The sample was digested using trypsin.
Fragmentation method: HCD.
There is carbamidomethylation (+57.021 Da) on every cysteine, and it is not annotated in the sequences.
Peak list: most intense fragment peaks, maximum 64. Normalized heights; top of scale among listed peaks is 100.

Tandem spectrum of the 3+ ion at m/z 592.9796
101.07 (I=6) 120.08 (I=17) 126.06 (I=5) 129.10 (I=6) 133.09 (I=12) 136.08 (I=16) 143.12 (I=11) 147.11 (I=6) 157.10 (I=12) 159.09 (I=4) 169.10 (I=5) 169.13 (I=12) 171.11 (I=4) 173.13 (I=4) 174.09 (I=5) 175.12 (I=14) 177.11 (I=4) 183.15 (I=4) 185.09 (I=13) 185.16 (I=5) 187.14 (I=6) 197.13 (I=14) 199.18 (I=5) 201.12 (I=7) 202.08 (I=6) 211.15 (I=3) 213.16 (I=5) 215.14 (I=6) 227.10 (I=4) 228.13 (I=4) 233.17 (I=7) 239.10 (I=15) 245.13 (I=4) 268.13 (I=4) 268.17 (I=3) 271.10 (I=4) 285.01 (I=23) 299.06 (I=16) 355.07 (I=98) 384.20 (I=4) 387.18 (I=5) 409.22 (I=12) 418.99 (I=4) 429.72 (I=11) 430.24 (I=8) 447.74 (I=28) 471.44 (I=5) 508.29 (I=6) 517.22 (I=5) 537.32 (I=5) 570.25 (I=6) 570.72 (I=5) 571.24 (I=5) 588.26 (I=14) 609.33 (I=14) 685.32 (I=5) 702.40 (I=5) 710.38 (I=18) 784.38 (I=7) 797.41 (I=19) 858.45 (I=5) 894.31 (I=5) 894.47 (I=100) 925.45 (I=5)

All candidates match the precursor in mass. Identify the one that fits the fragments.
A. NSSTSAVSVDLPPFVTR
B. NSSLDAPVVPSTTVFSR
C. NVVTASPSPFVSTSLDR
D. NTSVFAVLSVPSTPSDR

Candidate B: NSSLDAPVVPSTTVFSR.

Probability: 99%
Peaks accounted for:
y1 +R: 175.12
y3 +FS: 409.22
y4 +V: 508.29
y5 +T: 609.33
y6 +T: 710.38
y7 +S: 797.41
y8 +P: 894.47
y8(2+): 447.74
b2 +NS: 202.08
b5 +SLD: 517.22
b6 +A: 588.26
b7 +P: 685.32
b8 +V: 784.38
y2-NH3: 245.13
b3-H2O: 271.10
b6-H2O: 570.25
b6-NH3: 571.24
a2: 174.09
internal PS-CO: 157.10
internal AP: 169.10
internal PV-CO: 169.13
internal SL-CO: 173.13
internal PS: 185.09
internal PV: 197.13
internal SL: 201.12
immonium F: 120.08